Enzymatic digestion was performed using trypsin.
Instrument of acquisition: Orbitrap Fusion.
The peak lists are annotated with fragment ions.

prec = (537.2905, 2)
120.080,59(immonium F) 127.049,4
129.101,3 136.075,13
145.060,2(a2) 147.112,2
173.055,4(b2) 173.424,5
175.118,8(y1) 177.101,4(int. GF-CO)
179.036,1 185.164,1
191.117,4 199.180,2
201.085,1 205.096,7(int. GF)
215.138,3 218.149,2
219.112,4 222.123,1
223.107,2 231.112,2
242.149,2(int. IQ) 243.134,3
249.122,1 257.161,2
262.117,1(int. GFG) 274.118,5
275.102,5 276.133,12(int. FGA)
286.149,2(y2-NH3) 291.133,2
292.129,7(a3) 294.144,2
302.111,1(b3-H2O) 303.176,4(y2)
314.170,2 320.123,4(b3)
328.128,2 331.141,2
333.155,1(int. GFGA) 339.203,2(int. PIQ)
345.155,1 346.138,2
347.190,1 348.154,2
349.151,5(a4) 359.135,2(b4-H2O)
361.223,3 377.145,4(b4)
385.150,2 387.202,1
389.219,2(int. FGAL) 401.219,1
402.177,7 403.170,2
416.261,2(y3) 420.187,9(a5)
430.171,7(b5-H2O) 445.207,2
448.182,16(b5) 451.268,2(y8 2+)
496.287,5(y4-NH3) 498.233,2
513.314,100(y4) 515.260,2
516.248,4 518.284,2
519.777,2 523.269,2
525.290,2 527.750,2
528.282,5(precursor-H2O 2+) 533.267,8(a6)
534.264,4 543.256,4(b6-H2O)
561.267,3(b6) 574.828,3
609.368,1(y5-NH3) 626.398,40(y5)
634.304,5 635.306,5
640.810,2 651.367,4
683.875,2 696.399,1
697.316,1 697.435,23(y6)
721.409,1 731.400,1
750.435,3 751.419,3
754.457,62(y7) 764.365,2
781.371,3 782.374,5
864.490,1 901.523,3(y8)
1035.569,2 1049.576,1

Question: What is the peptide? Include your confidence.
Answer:
1) N[Deamidated]GFGALPIQR (confidence 0.99)

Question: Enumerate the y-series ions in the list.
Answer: y1, y2, y3, y4, y5, y6, y7 and y8.

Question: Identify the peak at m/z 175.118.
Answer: Ion y1 is the peak at m/z 175.118: the last residue (R), charge 1+.

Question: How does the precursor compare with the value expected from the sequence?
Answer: With a calculated m/z of 537.2905, the error comes to -0.1 ppm.